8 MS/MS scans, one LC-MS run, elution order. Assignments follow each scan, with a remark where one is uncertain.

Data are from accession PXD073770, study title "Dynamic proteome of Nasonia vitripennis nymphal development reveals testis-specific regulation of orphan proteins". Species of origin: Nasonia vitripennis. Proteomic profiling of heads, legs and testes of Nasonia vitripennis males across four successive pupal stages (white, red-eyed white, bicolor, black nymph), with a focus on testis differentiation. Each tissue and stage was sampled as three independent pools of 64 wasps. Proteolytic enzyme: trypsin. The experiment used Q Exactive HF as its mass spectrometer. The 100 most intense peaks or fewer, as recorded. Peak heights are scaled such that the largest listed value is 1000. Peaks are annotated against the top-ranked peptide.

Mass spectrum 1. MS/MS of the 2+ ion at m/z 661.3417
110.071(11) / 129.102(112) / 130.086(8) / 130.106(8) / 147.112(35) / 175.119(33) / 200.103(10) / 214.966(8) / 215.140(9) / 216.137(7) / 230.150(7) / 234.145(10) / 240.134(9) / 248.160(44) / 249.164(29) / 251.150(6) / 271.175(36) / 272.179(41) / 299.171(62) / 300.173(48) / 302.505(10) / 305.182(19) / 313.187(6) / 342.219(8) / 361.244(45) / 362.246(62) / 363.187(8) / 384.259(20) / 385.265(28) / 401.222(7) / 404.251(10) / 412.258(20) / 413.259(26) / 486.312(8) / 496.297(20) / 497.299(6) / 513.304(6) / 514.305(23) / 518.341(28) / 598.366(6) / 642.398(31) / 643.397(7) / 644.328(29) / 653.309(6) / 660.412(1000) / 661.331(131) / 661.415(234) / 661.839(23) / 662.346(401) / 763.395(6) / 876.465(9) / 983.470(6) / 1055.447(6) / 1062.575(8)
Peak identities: nothing assigned
Putative peptide: not identified

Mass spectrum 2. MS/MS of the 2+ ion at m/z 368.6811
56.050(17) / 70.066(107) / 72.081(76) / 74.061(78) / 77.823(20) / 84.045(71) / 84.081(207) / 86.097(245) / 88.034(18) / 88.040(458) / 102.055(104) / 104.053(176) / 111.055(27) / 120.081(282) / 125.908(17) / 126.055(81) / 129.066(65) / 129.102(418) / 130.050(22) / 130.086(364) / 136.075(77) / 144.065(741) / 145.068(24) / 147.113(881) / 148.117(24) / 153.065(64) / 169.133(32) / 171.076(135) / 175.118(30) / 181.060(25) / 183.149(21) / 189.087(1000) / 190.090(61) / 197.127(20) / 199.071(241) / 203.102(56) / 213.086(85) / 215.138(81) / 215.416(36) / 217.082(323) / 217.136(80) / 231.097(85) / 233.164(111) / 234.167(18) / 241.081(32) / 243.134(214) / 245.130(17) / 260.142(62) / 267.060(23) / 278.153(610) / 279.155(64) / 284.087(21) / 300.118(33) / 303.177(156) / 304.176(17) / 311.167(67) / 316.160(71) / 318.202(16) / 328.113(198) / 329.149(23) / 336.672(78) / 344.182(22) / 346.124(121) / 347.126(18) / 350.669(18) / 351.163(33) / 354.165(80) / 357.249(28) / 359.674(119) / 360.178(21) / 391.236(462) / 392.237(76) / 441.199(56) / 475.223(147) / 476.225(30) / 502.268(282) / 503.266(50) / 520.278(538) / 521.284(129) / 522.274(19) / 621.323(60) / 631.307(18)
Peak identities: nothing assigned
Putative peptide: unknown

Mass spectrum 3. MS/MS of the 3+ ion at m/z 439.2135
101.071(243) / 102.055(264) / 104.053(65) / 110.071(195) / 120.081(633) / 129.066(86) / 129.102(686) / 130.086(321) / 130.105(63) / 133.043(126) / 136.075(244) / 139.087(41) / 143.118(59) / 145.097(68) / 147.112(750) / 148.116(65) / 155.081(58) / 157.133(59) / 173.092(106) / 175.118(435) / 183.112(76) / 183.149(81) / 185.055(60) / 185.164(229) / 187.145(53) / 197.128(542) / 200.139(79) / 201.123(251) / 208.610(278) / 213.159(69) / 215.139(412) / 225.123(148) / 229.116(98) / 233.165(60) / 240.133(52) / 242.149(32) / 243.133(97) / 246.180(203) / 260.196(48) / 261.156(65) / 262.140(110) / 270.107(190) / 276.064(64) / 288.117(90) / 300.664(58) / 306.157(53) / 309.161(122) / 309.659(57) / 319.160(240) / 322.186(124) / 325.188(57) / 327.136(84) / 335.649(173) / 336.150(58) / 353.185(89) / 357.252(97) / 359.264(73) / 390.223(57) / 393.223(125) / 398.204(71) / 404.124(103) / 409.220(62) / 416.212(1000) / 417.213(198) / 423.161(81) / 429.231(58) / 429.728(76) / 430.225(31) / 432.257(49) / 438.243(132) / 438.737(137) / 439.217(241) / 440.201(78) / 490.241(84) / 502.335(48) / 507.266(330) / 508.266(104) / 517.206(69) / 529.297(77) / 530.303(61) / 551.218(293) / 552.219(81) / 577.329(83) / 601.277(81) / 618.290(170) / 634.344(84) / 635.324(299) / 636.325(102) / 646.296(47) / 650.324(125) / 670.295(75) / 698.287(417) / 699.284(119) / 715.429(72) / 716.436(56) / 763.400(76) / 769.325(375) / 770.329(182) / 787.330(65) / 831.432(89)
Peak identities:
147.11	y1
262.14	y2
319.16	y3
416.21	y4
208.61	y4^2+
529.30	y5
787.33	b7
129.10	y1-18
130.09	y1-17
398.20	y4-18
429.23	y8-18^2+
423.16	b4-18
551.22	b5-18
698.29	b6-18
769.33	b7-18
102.06	a1
270.11	int PGD
101.07	imm. Q
110.07	imm. H
120.08	imm. F
130.11	y1-18 iso1
148.12	y1 iso1
417.21	y4 iso1
552.22	b5-18 iso1
699.28	b6-18 iso1
770.33	b7-18 iso1
Putative peptide: ESSHQFAIPGDK
Probability correct: 90%
Backbone bonds with an ion: 5 of 11 | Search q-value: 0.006 | Residues the ladder does not order: E1-A7

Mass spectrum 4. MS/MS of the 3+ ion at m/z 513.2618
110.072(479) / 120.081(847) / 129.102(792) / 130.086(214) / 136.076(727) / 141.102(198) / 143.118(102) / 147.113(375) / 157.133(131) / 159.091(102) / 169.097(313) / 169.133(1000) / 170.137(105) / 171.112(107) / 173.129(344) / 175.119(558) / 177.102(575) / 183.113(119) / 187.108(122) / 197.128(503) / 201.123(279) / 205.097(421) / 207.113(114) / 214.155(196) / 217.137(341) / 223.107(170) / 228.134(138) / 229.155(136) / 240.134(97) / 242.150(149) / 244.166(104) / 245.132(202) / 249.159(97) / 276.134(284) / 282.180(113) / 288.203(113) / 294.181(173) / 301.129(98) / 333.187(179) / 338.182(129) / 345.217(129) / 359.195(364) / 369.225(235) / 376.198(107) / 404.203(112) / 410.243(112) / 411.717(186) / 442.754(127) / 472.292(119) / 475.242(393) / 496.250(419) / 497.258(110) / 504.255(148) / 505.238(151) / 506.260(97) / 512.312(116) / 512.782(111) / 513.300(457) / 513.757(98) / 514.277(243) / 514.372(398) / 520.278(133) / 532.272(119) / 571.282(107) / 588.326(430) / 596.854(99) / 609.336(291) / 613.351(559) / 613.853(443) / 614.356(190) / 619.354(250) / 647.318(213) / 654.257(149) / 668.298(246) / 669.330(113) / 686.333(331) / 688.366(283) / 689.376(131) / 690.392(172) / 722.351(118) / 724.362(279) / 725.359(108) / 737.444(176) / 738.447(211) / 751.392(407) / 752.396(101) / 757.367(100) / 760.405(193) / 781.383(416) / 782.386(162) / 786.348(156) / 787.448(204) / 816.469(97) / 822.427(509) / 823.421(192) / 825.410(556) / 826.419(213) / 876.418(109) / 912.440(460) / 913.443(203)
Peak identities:
175.12	y1
472.29	y4
619.35	y5
690.39	y6
787.45	y7
442.75	y8^2+
654.26	b5
228.13	y4-17^2+
110.07	imm. H
120.08	imm. F
Putative peptide: MQHEQPPAFISPR
Probability correct: 80%

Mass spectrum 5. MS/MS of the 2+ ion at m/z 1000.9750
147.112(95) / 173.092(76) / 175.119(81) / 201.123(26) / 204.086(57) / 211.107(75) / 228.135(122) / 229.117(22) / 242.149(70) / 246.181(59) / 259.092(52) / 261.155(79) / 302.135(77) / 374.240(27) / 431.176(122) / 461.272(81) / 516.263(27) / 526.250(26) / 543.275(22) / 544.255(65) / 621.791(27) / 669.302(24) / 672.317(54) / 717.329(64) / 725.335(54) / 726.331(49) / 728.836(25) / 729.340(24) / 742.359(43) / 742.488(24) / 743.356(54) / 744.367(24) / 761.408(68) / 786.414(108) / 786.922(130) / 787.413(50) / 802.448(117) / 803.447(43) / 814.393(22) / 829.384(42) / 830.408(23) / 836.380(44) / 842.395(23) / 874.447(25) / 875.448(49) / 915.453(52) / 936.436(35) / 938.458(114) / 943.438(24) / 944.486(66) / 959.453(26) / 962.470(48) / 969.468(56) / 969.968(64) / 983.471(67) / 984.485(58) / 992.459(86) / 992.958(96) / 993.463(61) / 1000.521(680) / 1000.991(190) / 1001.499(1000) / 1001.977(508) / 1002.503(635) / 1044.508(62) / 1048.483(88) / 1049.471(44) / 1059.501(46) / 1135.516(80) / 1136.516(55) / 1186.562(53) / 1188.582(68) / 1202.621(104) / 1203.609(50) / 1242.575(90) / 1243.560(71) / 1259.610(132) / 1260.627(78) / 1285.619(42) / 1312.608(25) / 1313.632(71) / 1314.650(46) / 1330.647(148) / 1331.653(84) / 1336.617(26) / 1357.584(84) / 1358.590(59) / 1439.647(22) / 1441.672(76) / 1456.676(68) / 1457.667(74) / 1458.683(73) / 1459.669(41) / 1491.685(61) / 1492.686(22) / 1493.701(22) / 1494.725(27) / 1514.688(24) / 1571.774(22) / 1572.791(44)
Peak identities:
147.11	y1
374.24	y3
461.27	y4
802.45	y7
1202.62	y11
992.46	precursor-17^2+
803.45	y7 iso1
992.96	precursor-17^2+ iso1
993.46	precursor-17^2+ iso2
Putative peptide: YTENYQGTNQPMISNIK
Probability correct: 60%

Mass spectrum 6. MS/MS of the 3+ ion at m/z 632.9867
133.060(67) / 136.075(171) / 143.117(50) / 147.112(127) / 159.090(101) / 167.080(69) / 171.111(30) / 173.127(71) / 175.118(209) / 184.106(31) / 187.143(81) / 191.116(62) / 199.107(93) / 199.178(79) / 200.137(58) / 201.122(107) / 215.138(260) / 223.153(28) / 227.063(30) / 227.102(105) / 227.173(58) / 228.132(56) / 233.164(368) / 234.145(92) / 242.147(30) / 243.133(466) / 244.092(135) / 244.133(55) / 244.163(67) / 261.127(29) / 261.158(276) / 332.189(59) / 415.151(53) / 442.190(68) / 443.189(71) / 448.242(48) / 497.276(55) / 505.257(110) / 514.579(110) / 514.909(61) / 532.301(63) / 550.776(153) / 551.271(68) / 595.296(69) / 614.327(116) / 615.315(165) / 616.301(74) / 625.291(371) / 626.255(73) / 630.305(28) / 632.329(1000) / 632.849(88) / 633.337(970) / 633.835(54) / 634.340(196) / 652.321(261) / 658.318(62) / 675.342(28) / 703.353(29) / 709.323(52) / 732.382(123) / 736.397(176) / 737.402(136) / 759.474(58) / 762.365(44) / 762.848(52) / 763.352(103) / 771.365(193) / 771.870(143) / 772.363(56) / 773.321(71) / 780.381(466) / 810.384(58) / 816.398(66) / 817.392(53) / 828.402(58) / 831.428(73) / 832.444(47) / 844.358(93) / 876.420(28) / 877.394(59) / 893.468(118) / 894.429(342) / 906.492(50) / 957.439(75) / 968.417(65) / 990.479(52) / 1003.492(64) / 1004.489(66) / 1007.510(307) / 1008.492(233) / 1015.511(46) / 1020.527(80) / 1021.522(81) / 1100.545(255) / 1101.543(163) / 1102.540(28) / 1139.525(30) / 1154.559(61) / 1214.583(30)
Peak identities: nothing assigned
Putative peptide: no confident match

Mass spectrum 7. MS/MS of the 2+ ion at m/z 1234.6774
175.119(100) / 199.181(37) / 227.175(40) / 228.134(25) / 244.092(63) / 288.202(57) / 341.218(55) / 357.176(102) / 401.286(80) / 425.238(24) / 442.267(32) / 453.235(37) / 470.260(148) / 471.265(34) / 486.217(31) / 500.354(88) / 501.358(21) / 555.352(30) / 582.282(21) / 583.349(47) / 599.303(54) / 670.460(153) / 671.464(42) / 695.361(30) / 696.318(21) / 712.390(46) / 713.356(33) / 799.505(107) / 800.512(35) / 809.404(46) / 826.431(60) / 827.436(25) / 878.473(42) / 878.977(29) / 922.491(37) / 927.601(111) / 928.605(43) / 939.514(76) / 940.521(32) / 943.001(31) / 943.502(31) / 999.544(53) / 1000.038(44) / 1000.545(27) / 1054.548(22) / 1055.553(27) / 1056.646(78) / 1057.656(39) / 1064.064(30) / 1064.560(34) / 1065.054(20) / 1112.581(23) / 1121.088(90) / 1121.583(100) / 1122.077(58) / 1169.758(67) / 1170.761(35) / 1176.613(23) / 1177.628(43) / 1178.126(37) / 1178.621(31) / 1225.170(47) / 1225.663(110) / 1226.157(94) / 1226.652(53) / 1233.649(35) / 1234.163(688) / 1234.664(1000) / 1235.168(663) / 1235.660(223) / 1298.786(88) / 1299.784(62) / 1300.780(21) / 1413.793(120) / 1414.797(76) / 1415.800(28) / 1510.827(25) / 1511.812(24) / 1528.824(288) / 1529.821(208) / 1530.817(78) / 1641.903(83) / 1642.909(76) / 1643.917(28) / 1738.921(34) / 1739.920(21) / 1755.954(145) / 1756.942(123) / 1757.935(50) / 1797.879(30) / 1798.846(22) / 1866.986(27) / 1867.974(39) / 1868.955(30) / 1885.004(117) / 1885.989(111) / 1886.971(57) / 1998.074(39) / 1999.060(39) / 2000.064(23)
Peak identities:
175.12	y1
288.20	y2
401.29	y3
500.35	y4
670.46	y6
799.51	y7
927.60	y8
1056.65	y9
1298.79	y11
1413.79	y12
1528.82	y13
1641.90	y14
1755.95	y15
878.47	y15^2+
1885.00	y16
943.00	y16^2+
1998.07	y17
999.54	y17^2+
1064.06	y18^2+
1121.09	y19^2+
1177.63	y20^2+
227.18	b2
341.22	b3
470.26	b4
583.35	b5
712.39	b6
826.43	b7
939.51	b8
1054.55	b9
1797.88	b15
1510.83	y13-18
1511.81	y13-17
1738.92	y15-17
1866.99	y16-18
1867.97	y16-17
1055.55	y18-17^2+
1112.58	y19-17^2+
453.24	b4-17
695.36	b6-17
809.40	b7-17
922.49	b8-17
199.18	a2
442.27	a4
555.35	a5
1225.17	precursor-18^2+
1225.66	precursor-17^2+
1234.16	precursor^2+
228.13	int LN
244.09	int NE
357.18	int LNE
486.22	int NELE
471.27	b4 iso1
501.36	y4 iso1
671.46	y6 iso1
800.51	y7 iso1
827.44	b7 iso1
878.98	y15^2+ iso1
928.61	y8 iso1
940.52	b8 iso1
943.50	y16^2+ iso1
1000.04	y17^2+ iso1
1000.55	y17^2+ iso2
1057.66	y9 iso1
1064.56	y18^2+ iso1
1065.05	y18^2+ iso2
1121.58	y19^2+ iso1
1122.08	y19^2+ iso2
1178.13	y20^2+ iso1
1178.62	y20^2+ iso2
1226.16	precursor-17^2+ iso1
1226.65	precursor-17^2+ iso2
1234.66	precursor^2+ iso1
1235.17	precursor^2+ iso2
1235.66	precursor^2+ iso3
1299.78	y11 iso1
1300.78	y11 iso2
1414.80	y12 iso1
1415.80	y12 iso2
1529.82	y13 iso1
1530.82	y13 iso2
1642.91	y14 iso1
1643.92	y14 iso2
1739.92	y15-17 iso1
Putative peptide: ILNELENIDDELEKEGIVIIR selected as M+1
Probability correct: 90%
Backbone bonds with an ion: 18 of 20 | Residues the ladder does not order: E11-L12, G16-I17

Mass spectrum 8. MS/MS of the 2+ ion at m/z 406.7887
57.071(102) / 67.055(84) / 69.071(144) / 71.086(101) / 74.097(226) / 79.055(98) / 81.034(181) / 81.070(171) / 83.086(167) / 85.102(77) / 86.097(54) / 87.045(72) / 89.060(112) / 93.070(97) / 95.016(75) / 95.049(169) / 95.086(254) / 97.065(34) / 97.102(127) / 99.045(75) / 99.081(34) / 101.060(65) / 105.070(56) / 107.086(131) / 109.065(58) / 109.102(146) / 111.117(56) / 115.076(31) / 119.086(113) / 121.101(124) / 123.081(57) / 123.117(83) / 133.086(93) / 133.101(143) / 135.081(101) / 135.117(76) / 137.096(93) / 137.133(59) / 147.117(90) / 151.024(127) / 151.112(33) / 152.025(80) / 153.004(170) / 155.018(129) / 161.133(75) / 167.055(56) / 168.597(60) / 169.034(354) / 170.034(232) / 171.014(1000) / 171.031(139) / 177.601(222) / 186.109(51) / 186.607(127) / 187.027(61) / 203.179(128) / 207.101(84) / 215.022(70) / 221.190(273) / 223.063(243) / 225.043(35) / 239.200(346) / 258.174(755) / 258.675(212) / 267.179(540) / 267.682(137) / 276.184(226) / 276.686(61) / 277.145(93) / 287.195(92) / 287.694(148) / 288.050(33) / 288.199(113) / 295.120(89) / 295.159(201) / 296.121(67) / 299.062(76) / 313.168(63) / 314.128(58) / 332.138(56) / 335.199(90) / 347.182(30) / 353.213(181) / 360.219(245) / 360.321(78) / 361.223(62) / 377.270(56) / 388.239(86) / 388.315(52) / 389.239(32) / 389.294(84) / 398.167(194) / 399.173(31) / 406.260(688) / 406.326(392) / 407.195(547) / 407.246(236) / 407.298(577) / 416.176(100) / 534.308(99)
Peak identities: nothing assigned
Putative peptide: unassigned